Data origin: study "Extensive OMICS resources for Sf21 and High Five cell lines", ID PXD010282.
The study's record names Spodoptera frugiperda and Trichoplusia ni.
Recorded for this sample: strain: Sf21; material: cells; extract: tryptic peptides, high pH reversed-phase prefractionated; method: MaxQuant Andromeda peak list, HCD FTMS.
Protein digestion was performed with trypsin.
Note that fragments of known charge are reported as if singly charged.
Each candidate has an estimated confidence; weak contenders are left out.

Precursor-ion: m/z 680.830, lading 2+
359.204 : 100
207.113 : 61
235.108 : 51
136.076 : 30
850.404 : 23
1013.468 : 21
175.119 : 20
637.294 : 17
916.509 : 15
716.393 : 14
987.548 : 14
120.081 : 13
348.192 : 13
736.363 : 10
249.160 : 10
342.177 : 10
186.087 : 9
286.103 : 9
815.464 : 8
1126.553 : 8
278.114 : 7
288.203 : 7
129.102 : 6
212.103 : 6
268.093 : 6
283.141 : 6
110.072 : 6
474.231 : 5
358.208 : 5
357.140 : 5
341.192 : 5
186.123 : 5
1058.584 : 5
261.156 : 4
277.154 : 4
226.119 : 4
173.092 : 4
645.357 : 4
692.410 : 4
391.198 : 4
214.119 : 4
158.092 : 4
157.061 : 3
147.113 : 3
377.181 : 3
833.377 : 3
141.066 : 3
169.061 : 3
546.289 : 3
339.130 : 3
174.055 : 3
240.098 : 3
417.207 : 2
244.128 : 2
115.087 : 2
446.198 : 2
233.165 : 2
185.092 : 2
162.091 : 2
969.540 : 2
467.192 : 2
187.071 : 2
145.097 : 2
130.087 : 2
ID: SFLYNVYDPSR - confident
Modifications: none
Chemical formula: C63H89N15O19
Intensity explained: 70%
Bond coverage: 8 of 10
Measured neutral mass: 1359.645 Da
Annotated peaks: F immonium = 120.08, Y immonium = 136.08, y1-NH3+ = 158.09, y1+ = 175.12, internal PS = 185.09, internal NV-CO = 186.12, a2+ = 207.11, internal NV = 214.12, b2+ = 235.11, internal LY-CO = 249.16, internal LY = 277.15, internal YN = 278.11, y3-H2O+ = 341.19, y3-NH3+ = 342.18, b3+ = 348.19, y3+ = 359.20, internal YNV = 377.18, internal LYN = 391.20, y4+ = 474.23, y5+ = 637.29, y6+ = 736.36, y7-NH3+ = 833.38, y7+ = 850.40, y8+ = 1013.47, y9+ = 1126.55